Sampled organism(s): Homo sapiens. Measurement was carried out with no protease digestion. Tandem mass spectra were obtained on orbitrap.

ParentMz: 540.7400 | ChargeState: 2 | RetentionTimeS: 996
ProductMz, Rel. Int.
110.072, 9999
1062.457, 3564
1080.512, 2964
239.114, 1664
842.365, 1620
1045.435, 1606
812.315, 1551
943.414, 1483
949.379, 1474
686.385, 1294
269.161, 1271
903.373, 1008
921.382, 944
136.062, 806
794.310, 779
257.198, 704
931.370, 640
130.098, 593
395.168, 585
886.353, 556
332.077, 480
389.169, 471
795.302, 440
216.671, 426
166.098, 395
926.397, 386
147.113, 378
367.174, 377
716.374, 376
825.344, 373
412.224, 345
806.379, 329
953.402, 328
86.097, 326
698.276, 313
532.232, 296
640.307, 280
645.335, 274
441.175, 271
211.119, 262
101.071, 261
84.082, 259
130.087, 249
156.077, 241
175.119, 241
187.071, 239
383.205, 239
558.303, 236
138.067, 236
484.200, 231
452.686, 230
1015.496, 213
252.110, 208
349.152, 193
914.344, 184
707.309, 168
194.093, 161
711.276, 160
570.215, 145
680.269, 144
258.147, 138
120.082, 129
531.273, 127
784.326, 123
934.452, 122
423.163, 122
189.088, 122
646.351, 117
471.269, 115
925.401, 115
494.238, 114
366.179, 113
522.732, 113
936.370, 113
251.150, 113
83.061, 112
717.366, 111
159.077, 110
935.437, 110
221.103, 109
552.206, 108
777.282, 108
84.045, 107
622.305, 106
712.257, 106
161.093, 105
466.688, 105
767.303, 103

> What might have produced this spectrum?
HTSDEQNHL (99%)

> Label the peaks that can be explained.
ion	m/z
Imm-E-H2O	84.05
Imm-L/I	86.10
Imm-Q	101.07
Imm-H	110.07
internal TS-CO	161.09
internal TS	189.09
a2	211.12
b2-H2O	221.10
b2	239.11
y2-H2O	251.15
internal NH	252.11
y2	269.16
y3-NH3	366.18
y3	383.21
b4-H2O	423.16
b4	441.18
y4-NH3	494.24
precursor-NH3²⁺	532.23
b5-H2O	552.21
b5	570.22
y5	640.31
b6-H2O	680.27
b6	698.28
a7	784.33
b7-H2O	794.31
b7	812.32
y7-NH3	825.34
y7	842.37
a8	921.38
y8-H2O	925.40
b8-H2O	931.37
y8	943.41
b8	949.38

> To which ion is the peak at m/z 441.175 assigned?
m/z 441.175 is labelled b4, which refers to the first 4 residues (HTSD), charge 1+.

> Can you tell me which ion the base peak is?
The signal at m/z 110.072 corresponds to Imm-H, namely the immonium ion of histidine.

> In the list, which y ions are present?
y2, y3, y5, y7 and y8.

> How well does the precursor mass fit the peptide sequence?
Calc. m/z 540.7389, error +2.1 ppm.